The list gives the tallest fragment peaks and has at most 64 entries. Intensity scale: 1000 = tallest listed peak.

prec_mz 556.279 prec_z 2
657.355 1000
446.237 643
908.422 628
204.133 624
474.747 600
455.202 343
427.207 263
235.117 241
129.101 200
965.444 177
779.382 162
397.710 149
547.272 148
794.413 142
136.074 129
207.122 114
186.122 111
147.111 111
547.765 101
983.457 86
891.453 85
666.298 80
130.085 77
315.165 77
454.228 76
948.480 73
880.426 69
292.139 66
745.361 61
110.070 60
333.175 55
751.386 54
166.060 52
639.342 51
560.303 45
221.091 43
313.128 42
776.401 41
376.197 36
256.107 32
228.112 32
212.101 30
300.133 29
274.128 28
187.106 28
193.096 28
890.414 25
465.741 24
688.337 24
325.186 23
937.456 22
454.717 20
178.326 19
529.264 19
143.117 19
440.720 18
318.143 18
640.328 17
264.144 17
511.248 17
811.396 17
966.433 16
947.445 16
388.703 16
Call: YGPHPNLEGK, secure, 99%
Mods: none | Formula: C50H74N14O15 | Calculated monoisotopic mass: 1110.5458 Da | Matched intensity: 92% | Bond coverage: 9 of 9 | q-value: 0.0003 | Source protein: Uncharacterized protein (FGENESH: predicted gene_14.57, A0A0K3CTU0) | Location: 22-31
Fragment ions:
657.355 1000 y6
446.237 643 y8(2+)
908.422 628 b8
204.133 624 y2
474.747 600 y9(2+)
455.202 343 b4
427.207 263 a4
235.117 241 internal-PH
129.101 200 y1-H2O
965.444 177 b9
779.382 162 b7
397.710 149 y7(2+)
547.272 148 prec-H2O(2+)
794.413 142 y7
136.074 129 imm Y
207.122 114 internal-PH-CO
186.122 111 y2-H2O
147.111 111 y1
547.765 101 prec-NH3(2+)
983.457 86 none
891.453 85 none
666.298 80 b6
130.085 77 y1-NH3
315.165 77 y3-H2O
454.228 76 internal-PNLE
948.480 73 y9
880.426 69 a8
292.139 66 internal-GPH
745.361 61 none
110.070 60 imm H
333.175 55 y3
751.386 54 a7
166.060 52 none
639.342 51 y6-H2O
560.303 45 y5
221.091 43 b2
313.128 42 none
776.401 41 y7-H2O
376.197 36 none
256.107 32 none
228.112 32 none
212.101 30 internal-PN
300.133 29 b3-H2O
274.128 28 none
187.106 28 y2-NH3
193.096 28 a2
890.414 25 b8-H2O
465.741 24 y9-H2O(2+)
688.337 24 internal-PHPNLE
325.186 23 internal-PNL
937.456 22 none
454.717 20 b8(2+)
178.326 19 none
529.264 19 none
143.117 19 none
440.720 18 none
318.143 18 b3
640.328 17 y6-NH3
264.144 17 none
511.248 17 internal-PNLEG
811.396 17 none
966.433 16 none
947.445 16 none
388.703 16 y7-H2O(2+)

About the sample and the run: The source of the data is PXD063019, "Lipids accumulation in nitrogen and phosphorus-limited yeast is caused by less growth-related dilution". Species in the dataset: Yarrowia lipolytica and Rhodotorula toruloides. Experimental condition: strain: IFO0880; material: cells; method: label-free data-dependent acquisition, Orbitrap Fusion Lumos. Protease for the digest: trypsin. Fragmentation method: HCD.